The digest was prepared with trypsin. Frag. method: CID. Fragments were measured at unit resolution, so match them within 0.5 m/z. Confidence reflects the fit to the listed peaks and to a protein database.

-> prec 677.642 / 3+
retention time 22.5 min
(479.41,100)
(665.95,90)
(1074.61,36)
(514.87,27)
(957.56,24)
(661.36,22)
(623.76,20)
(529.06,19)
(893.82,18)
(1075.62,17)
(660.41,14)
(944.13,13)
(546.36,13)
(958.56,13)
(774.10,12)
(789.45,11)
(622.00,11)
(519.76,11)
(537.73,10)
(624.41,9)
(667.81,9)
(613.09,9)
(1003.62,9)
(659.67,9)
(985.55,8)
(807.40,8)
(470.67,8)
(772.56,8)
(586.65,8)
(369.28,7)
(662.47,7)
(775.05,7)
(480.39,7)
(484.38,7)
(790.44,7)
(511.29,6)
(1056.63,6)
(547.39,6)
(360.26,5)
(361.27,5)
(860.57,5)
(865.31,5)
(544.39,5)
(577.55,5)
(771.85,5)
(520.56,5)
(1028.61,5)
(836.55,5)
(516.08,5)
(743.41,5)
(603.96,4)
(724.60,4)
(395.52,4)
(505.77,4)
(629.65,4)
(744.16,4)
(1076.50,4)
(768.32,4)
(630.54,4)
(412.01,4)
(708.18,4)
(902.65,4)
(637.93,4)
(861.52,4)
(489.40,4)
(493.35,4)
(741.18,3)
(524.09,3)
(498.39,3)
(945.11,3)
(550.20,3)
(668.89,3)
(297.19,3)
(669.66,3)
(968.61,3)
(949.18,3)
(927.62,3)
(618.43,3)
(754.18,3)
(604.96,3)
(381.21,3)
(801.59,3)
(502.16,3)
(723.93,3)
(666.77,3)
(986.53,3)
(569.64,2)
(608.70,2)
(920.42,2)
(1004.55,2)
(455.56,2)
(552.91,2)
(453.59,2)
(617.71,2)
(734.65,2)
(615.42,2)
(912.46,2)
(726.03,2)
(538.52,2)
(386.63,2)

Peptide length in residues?
21 residues in total.

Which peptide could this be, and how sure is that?
- GSTGDAYHITAPAQDGEGGAR	almost certain, 99%

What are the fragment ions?
479.41: y10^2+, 1074.61: b11, 514.87: y11^2+, 957.56: y10, 661.36: y7, 529.06: b11-H2O^2+, 893.82: y18^2+ or b19^2+, 1075.62: b11 M+1, 944.13: y19^2+, 546.36: y6, 958.56: y10 M+1, 789.45: y8 or b8, 622.00: b13^2+ or y13^2+, 537.73: b11^2+, 624.41: a7, 613.09: b13-H2O^2+ or y13-H2O^2+, 1003.62: b10, 985.55: b10-H2O, 807.40: y16^2+, 662.47: y7 M+1, 547.39: y6 M+1, 360.26: y4, 860.57: y9, 1028.61: y11, 861.52: y9 M+1, 986.53: b10-H2O M+1, 1004.55: b10 M+1

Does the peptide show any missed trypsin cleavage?
No missed cleavages.